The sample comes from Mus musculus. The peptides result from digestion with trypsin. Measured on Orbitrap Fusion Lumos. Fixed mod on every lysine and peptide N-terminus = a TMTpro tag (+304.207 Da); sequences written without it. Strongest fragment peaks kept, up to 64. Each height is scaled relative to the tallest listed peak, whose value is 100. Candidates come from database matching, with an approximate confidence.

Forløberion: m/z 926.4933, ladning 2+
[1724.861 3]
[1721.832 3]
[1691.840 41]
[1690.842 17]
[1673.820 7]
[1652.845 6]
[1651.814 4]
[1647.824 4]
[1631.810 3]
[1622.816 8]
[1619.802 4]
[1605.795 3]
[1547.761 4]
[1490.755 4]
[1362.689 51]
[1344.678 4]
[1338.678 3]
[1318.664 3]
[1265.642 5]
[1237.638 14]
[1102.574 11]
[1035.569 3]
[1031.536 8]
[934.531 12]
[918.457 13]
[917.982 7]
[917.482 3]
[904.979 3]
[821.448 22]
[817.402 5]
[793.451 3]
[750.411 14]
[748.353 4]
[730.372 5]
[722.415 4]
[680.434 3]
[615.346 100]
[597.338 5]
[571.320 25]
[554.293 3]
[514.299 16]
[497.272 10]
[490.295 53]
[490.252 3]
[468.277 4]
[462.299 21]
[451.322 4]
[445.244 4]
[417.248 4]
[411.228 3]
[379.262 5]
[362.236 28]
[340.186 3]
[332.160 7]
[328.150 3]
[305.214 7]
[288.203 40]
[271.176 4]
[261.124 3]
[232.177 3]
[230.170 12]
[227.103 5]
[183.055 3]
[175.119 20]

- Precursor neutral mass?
  Take the m/z, subtract 1.00728, multiply what remains by 2, and you get 1850.972 Da.

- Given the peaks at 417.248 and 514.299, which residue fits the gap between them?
  The gap equals 97.051 and corresponds to proline (P), which has a residue mass of 97.053.

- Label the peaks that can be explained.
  {"y1 +R": 175.12, "y2 +L": 288.20, "y3 +E": 417.25, "y4 +P": 514.30, "y5 +T": 615.35, "y6 +D": 730.37, "y7 +S": 817.40, "y8 +T": 918.46, "y9 +I": 1031.54, "y10 +A": 1102.57, "y11 +Y": 1265.64, "y12 +P": 1362.69, "y13 +Q": 1490.76, "b1 +G": 362.24, "b2 +Q": 490.30, "b4 +PY": 750.41, "b5 +A": 821.45, "b6 +I": 934.53, "b9 +TSD": 1237.64, "b10 +T": 1338.68, "y2-NH3": 271.18, "y4-NH3": 497.27, "y5-H2O": 597.34, "y12-H2O": 1344.68, "b12-NH3": 1547.76, "a2": 462.30, "a4": 722.42, "a5": 793.45, "precursor-H2O²⁺": 917.48, "precursor-NH3²⁺": 917.98, "PE internal": 227.10, "PY internal": 261.12, "TPE internal": 328.15, "PYA internal": 332.16, "PEL internal": 340.19, "PYAI internal": 445.24, "whole tag": 305.21}

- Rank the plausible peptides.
  GQPYAITSDTPELR (0.99)

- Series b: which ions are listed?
  b1, b2, b4, b5, b6, b9 and b10.

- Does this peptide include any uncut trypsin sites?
  No, none.